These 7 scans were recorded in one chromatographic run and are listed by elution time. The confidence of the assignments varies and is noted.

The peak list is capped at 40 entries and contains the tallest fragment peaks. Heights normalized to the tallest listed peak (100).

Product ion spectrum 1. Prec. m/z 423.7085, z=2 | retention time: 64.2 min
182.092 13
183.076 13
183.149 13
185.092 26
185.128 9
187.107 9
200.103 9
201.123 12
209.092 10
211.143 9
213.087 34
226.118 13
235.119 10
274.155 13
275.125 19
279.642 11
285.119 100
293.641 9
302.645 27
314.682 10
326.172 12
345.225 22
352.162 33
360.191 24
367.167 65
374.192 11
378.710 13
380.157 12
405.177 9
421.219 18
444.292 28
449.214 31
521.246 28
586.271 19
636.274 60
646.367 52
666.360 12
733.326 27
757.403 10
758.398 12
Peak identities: 285.119 is y2; 521.246 is y4; 636.274 is y5; 733.326 is y6; 367.167 is y6^2; 211.143 is b2; 326.172 is b3; 183.149 is a2; 352.162 is int DVH; 374.192 is int VHH; 449.214 is int PDVH; 586.271 is int PDVHH
Leading candidate: LPDVHHE (confidence 0.90)
Matched intensity: 47%; Protein's organism: Chlorobaculum tepidum; Observed mass: 845.402 Da

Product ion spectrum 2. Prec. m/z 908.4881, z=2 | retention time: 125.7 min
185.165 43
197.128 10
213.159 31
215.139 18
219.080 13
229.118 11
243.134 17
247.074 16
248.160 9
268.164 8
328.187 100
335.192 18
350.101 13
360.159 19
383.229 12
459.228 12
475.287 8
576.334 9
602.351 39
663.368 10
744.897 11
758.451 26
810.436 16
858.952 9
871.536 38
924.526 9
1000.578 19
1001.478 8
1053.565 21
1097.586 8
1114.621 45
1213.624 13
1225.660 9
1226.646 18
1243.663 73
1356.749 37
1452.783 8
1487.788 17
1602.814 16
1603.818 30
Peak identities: 248.160 is y2; 335.192 is y3; 602.351 is y6; 758.451 is y7; 871.536 is y8; 1000.578 is y9; 1114.621 is y10; 1243.663 is y11; 1356.749 is y12; 1487.788 is y13; 1602.814 is y14; 213.159 is b2; 328.187 is b3; 459.228 is b4; 1213.624 is b10; 1097.586 is y10-NH3; 1225.660 is y11-H2O; 1226.646 is y11-NH3; 185.165 is a2; 215.139 is int LE-CO; 219.080 is int DM-CO; 229.118 is int LD; 243.134 is int LE; 247.074 is int DM; 268.164 is int PGI; 360.159 is int LDM; 1603.818 is y14 isotope
Leading candidate: VLDMLENEIRPGISTK at M+1 (confidence 0.99)
Matched intensity: 83%; Protein's organism: Chlorobaculum tepidum; Observed mass: 1814.962 Da (M+1 peak)

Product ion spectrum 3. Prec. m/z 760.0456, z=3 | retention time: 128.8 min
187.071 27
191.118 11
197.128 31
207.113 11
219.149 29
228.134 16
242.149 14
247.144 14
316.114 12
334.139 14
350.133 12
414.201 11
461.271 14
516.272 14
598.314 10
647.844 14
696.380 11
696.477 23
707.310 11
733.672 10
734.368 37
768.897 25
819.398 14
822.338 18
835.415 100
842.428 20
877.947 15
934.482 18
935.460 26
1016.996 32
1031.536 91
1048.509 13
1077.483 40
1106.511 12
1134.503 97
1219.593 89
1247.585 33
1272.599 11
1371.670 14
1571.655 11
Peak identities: 461.271 is y4; 734.368 is y7; 835.415 is y8; 934.482 is y9; 1031.536 is y10; 516.272 is y10^2; 187.071 is b2; 316.114 is b3; 1077.483 is b11; 1134.503 is b12; 1247.585 is b13; 1106.511 is a12; 1219.593 is a13; 197.128 is int PV; 228.134 is int NL; 242.149 is int IGA; 414.201 is int EGNL
Leading candidate: DAEGNLVIGADGLPVTGSENSIK, carrying a sodium ion in place of a proton (+21.982 Da) at an undetermined site (confidence 0.40)
Observed mass: 2277.115 Da

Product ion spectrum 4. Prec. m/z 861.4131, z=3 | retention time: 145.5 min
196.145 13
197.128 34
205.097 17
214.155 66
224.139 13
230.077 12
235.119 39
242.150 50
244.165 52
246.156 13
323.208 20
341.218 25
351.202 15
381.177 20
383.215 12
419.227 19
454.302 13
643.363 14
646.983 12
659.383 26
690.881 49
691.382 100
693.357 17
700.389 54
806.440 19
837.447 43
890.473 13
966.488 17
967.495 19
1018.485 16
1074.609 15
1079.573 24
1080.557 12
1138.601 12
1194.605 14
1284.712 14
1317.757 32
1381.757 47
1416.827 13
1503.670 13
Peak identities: 246.156 is y2; 383.215 is y3; 643.363 is y5; 700.389 is y6; 837.447 is y7; 419.227 is y7^2; 966.488 is y8; 1079.573 is y9; 1194.605 is y10; 205.097 is b2; 967.495 is y8 isotope
Leading candidate: GFINDPHLNDTYDIEHGLFHAR at M+1 (confidence 0.80); alternatively GFINDPHLN[Deamidated]DTYDIEHGLFHAR (confidence 0.05)
Protein's organism: Chlorobaculum tepidum; Observed mass: 2581.217 Da (M+1 peak)

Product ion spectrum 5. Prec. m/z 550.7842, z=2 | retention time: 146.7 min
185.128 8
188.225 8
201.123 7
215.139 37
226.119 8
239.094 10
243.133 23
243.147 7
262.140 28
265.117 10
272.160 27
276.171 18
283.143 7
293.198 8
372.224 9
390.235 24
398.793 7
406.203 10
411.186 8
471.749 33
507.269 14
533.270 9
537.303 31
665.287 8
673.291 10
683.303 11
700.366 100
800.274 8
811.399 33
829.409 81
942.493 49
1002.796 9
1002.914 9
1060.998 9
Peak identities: 262.140 is y2; 390.235 is y3; 537.303 is y4; 700.366 is y5; 829.409 is y6; 942.493 is y7; 471.749 is y7^2; 507.269 is y8^2; 272.160 is b3; 372.224 is y3-H2O; 811.399 is y6-H2O; 406.203 is y6-H2O^2; 185.128 is int AL; 215.139 is int LE-CO; 243.133 is int LE; 276.171 is int FK
Leading candidate: SALEYFKDK (confidence 0.99)
Matched intensity: 77%; Protein's organism: Chlorobaculum tepidum; Observed mass: 1099.554 Da

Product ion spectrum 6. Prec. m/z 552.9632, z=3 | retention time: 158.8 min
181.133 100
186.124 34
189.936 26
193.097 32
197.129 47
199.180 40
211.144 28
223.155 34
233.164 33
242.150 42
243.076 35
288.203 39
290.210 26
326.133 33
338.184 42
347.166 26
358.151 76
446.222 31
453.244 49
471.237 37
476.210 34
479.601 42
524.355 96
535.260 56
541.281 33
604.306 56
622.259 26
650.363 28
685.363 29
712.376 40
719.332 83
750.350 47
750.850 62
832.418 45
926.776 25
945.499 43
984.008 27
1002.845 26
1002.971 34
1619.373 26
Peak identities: 347.166 is y3; 476.210 is y4; 604.306 is y5; 719.332 is y6; 832.418 is y7; 945.499 is y8; 650.363 is y11^2; 479.601 is y12^3; 358.151 is b3; 471.237 is b4; 712.376 is b6; 193.097 is a2
Leading candidate: GYHIIQLIDKEGDR (confidence 0.99)
Matched intensity: 33%; Protein's organism: Chlorobaculum tepidum; Observed mass: 1655.868 Da

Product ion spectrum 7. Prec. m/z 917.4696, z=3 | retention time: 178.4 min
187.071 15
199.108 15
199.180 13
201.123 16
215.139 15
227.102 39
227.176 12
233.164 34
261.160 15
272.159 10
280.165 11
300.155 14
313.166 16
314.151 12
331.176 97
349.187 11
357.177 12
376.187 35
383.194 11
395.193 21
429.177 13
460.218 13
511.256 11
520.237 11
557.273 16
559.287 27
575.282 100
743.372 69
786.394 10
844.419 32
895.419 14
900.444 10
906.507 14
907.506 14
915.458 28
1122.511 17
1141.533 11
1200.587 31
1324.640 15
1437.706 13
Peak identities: 349.187 is y2; 575.282 is y4; 743.372 is y6; 844.419 is y7; 915.458 is y8; 1200.587 is y11; 261.160 is b2; 376.187 is b3; 895.419 is b7; 1324.640 is b12; 331.176 is y2-H2O; 460.218 is y3-H2O; 557.273 is y4-H2O; 1122.511 is b10-H2O; 233.164 is a2; 187.071 is int GE; 199.108 is int TP; 199.180 is int LI-CO; 201.123 is int SL; 227.102 is int PE; 227.176 is int LI; 272.159 is int SLA; 300.155 is int IGE; 357.177 is int INE; 395.193 is int PAPE; 429.177 is int PEW[Oxidation]; 520.237 is int YINE
Leading candidate: LFDYINETGSLALIGEVATPAPEW[Oxidation]K (confidence 0.40)
Observed mass: 2749.387 Da

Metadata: The sample was prepared from Chlorobaculum tepidum TLS. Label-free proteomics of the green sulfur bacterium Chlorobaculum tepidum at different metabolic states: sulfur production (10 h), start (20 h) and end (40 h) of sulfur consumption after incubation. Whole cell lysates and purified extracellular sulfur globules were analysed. Sample conditions: material: whole cell lysate; time: 20 hours post incubation. Digested with trypsin. The spectra were recorded with HCD fragmentation.